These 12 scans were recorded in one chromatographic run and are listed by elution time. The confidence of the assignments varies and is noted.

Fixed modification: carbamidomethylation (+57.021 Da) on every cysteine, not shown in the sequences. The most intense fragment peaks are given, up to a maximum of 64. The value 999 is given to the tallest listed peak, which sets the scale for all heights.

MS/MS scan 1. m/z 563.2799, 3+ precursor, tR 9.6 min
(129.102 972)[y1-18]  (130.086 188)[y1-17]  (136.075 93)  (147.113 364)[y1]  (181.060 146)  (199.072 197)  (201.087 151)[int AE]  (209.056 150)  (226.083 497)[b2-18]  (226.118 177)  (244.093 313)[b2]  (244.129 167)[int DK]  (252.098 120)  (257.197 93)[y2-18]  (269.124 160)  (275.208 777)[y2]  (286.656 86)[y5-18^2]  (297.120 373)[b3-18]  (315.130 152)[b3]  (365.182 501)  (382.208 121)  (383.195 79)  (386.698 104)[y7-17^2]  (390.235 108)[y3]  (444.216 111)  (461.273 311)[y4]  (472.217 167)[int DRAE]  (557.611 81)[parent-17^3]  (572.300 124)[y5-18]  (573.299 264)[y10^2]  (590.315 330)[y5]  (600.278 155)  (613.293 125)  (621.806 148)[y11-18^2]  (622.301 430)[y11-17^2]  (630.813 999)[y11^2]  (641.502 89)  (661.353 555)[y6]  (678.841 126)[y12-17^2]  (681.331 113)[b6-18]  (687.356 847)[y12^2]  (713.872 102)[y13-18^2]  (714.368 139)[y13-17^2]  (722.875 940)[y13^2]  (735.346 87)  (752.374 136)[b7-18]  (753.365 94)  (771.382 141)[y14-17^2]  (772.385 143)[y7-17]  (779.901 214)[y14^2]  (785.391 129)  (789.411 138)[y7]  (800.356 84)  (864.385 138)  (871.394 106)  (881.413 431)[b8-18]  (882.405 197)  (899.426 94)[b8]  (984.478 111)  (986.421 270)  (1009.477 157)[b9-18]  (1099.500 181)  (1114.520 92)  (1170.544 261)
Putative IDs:
  ENALDRAEQAEADKK (0.50)
  ENAIDRAEQAEADKK (0.50)
The sequence fits with Ile and with Leu.

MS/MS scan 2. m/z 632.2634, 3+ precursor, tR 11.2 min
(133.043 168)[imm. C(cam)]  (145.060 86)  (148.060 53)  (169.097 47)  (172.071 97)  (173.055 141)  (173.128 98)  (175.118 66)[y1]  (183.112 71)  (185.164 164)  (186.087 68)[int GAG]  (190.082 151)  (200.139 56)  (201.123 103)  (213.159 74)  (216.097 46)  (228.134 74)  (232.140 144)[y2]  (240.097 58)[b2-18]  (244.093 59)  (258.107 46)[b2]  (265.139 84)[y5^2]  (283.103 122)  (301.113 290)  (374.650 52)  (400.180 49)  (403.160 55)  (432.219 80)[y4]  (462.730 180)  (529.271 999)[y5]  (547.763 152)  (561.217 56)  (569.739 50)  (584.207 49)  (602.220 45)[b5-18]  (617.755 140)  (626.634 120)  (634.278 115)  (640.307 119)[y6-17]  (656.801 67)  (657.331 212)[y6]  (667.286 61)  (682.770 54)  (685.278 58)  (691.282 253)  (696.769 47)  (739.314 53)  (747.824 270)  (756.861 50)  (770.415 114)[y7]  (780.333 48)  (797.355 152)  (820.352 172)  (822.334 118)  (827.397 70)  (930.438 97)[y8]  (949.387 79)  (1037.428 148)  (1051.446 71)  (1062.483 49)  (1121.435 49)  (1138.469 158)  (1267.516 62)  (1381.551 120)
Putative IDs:
  EQCTTGAGCCLQPAEGR (0.90)
Monoisotopic mass: 1893.7768 Da; Intensity explained: 32%; Bond coverage: 8 of 16; Species: Canis lupus

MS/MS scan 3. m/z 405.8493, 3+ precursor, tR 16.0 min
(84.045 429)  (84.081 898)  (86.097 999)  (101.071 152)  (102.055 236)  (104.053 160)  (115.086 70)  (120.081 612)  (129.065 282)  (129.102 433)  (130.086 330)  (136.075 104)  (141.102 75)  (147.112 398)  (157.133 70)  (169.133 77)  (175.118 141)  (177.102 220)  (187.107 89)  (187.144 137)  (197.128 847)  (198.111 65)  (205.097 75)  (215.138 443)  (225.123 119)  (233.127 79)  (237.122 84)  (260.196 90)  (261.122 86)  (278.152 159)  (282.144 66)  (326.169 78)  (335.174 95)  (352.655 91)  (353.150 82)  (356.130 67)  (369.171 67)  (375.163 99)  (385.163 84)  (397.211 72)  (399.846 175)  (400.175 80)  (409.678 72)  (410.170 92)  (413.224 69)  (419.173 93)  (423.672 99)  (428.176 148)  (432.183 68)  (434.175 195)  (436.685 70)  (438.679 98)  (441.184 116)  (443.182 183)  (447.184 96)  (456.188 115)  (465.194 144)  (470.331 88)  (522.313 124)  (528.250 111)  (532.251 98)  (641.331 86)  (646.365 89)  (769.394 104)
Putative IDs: unassigned

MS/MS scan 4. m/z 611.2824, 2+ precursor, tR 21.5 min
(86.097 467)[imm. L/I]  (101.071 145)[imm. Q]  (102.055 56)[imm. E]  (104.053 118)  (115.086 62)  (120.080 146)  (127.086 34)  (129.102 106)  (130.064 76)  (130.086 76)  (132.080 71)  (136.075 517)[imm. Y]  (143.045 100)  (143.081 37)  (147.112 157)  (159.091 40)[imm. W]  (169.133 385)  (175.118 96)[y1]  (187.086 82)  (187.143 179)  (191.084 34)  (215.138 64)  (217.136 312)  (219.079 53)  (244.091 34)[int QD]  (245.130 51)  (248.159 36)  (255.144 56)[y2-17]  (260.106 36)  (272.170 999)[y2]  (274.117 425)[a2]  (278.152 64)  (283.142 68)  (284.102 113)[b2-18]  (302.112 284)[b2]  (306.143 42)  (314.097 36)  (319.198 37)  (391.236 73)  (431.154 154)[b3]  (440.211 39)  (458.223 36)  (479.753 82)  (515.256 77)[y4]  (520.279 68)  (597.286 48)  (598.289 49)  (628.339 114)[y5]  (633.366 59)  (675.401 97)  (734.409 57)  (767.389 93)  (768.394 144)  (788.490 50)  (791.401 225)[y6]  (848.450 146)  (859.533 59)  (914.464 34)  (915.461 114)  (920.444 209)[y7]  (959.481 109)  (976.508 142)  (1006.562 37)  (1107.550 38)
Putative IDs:
  DWEYIQDPR (0.99)
Monoisotopic mass: 1220.5462 Da; Intensity explained: 50%; Bond coverage: 6 of 8; Species: Canis lupus

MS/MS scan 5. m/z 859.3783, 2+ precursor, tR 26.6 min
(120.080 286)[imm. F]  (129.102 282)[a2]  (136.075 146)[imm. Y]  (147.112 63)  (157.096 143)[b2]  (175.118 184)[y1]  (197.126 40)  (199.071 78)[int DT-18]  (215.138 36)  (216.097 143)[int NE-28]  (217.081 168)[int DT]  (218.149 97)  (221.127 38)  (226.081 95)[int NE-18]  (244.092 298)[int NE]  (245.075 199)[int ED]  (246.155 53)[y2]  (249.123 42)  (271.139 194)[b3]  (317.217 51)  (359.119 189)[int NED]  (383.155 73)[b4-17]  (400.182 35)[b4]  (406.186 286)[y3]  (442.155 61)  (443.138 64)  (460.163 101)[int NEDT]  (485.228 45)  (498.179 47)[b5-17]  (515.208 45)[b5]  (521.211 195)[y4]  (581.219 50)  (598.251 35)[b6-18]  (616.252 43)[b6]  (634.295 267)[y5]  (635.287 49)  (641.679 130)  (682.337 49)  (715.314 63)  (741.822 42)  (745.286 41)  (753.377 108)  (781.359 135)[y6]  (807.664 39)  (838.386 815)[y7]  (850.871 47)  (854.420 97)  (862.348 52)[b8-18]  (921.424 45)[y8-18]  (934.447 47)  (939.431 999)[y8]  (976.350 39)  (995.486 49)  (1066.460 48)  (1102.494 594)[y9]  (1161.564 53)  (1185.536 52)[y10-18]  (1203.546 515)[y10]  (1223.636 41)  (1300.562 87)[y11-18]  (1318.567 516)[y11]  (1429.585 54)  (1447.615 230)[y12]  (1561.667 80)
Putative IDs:
  GVNEDTYTGFLDCAR (0.99)
Monoisotopic mass: 1716.7413 Da; Intensity explained: 82%; Bond coverage: 13 of 14; Species: Canis lupus

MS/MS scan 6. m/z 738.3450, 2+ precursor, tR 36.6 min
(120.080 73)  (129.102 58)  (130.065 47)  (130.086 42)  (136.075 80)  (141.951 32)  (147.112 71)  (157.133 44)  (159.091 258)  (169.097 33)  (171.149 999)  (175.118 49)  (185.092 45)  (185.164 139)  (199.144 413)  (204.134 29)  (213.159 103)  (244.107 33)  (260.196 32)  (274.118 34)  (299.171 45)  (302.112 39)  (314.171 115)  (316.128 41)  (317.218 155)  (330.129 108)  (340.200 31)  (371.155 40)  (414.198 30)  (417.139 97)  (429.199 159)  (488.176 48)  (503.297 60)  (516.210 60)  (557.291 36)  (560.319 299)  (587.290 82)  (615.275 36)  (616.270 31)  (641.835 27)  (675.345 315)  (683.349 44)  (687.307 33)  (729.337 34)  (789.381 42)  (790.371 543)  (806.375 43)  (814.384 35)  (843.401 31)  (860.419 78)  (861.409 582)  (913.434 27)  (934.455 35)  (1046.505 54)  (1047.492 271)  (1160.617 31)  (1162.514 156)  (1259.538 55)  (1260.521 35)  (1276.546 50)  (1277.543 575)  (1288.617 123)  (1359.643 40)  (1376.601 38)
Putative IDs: none found

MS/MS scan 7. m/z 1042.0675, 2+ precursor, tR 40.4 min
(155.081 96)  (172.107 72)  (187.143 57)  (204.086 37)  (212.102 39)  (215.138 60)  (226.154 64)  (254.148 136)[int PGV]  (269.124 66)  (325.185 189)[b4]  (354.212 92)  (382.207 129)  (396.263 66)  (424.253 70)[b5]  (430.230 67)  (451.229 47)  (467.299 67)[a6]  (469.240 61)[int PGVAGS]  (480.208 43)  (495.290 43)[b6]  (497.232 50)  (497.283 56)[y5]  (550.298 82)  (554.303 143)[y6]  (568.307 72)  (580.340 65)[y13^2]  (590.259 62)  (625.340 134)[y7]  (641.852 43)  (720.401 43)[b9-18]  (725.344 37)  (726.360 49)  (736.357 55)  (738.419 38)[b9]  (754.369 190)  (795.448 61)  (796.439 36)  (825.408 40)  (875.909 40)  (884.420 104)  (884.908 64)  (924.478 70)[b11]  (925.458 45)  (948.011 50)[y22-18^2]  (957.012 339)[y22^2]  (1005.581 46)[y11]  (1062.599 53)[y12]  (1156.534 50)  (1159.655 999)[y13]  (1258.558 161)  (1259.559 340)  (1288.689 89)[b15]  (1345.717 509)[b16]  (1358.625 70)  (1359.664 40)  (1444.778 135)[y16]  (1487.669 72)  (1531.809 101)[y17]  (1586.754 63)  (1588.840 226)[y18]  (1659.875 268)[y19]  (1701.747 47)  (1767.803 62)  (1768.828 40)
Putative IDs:
  GLPGVAGSVGEPGPLGIAGPPGAR (0.99)
Monoisotopic mass: 2082.1222 Da; Intensity explained: 57%; Bond coverage: 15 of 23; Species: Canis lupus
Likely interfering peptide: GPNLDVEVPDVDLECPDAK, 2+, precursor 1041.49. Ions: 155.081 [b2] | 269.124 [b3] | 382.207 [b4] | 430.230 [y4] | 497.232 [b5] | 590.259 [y5] | 725.344 [b7] | 1258.558 [y11]

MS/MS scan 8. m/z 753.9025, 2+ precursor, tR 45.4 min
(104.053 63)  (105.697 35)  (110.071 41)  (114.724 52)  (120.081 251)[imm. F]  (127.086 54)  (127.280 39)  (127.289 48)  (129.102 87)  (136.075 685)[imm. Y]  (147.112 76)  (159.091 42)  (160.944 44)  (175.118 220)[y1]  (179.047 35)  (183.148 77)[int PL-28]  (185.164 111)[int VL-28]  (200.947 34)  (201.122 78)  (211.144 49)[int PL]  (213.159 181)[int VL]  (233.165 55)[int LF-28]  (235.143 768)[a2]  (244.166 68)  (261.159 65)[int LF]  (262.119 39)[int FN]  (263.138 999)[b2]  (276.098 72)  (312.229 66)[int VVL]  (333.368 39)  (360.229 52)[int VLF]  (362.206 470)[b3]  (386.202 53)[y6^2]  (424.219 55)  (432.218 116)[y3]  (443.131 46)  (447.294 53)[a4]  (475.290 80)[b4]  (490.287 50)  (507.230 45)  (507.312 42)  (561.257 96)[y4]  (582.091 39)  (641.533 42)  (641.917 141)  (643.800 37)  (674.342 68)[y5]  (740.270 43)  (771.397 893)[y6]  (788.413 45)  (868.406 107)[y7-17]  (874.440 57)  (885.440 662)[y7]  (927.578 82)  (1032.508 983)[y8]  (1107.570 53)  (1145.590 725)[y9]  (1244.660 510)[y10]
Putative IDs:
  YVVLFNPLEQER (0.99)
Monoisotopic mass: 1505.7878 Da; Intensity explained: 83%; Bond coverage: 9 of 11; Species: Canis lupus

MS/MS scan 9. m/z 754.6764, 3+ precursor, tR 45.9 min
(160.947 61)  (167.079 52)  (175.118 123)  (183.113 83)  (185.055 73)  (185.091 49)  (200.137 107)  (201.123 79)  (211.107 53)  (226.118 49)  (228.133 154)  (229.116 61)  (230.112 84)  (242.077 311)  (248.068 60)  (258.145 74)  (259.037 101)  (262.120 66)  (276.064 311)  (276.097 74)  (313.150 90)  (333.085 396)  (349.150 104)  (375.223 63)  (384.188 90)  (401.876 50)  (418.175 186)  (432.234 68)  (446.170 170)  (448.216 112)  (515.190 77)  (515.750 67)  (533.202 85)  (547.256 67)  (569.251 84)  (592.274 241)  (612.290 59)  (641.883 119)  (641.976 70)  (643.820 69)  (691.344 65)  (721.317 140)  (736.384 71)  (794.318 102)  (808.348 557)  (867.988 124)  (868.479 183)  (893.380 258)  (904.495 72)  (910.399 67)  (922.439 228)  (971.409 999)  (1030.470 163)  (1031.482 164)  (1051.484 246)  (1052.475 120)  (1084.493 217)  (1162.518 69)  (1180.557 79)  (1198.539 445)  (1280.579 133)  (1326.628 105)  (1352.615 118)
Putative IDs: unidentified

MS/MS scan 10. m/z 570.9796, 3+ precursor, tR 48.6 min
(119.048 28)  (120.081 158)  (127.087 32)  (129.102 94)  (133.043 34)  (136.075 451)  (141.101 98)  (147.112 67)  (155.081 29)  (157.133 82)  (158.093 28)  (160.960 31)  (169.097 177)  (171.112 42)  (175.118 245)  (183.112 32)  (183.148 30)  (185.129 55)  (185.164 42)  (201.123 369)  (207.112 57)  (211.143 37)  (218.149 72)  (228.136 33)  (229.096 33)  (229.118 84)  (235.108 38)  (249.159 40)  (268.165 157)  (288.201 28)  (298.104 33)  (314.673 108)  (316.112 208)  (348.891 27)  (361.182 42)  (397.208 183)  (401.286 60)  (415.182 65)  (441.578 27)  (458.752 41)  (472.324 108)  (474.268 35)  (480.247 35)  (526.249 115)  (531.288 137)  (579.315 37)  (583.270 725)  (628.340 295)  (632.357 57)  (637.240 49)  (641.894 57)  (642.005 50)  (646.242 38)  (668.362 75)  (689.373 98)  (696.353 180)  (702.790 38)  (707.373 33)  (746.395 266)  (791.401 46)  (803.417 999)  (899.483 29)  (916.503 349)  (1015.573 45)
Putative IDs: none found

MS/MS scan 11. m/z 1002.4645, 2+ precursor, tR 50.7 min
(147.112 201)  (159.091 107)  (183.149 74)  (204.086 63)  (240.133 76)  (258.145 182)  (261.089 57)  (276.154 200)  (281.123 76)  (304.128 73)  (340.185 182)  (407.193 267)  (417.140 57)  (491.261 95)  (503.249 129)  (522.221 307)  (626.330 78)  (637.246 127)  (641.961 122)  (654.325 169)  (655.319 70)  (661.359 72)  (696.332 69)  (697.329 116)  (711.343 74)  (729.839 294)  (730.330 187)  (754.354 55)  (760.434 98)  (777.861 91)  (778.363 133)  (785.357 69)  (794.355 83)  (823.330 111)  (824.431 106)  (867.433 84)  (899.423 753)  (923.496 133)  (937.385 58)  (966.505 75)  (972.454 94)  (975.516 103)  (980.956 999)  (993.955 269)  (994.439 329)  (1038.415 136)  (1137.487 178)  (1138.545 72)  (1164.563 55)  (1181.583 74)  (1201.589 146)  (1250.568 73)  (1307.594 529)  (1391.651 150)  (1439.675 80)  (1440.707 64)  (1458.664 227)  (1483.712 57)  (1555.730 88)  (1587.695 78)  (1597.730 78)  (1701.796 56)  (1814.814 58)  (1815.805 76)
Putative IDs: none found

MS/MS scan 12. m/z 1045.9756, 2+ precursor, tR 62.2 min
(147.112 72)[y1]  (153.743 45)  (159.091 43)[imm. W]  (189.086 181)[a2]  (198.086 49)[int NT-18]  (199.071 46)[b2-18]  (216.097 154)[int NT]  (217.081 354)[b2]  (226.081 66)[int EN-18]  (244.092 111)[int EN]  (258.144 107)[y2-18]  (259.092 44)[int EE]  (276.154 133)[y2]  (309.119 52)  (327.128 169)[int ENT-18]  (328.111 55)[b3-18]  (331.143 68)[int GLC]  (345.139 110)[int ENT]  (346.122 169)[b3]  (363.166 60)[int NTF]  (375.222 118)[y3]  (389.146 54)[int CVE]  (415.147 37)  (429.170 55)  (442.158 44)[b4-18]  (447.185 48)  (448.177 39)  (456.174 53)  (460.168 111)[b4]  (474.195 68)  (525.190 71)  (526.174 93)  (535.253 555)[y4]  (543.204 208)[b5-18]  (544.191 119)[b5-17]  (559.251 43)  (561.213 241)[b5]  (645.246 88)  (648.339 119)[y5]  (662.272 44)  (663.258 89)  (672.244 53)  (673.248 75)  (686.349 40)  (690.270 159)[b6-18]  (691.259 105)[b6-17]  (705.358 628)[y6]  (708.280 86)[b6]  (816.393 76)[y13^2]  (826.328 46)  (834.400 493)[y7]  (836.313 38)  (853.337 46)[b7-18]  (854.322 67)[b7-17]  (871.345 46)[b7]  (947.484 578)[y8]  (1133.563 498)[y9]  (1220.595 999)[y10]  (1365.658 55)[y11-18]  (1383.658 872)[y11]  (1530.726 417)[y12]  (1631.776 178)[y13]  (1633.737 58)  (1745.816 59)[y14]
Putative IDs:
  SEENTFYSWLEGLCVEK (0.99)
Monoisotopic mass: 2089.9303 Da; Intensity explained: 89%; Bond coverage: 15 of 16

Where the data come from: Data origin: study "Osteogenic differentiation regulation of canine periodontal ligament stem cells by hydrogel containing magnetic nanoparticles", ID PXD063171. Species sampled: Canis lupus lupus. Proteins extracted in urea/TEAB with protease inhibitor (EasyPep kit), reduced with TCEP, alkylated with iodoacetamide, digested 3 h, cleaned up, dried and resuspended in 0.1% formic acid; analysed on a Q Exactive. Experimental condition: material: periodontal ligament stem cells. Proteolysis: trypsin. Spectra from Q Exactive.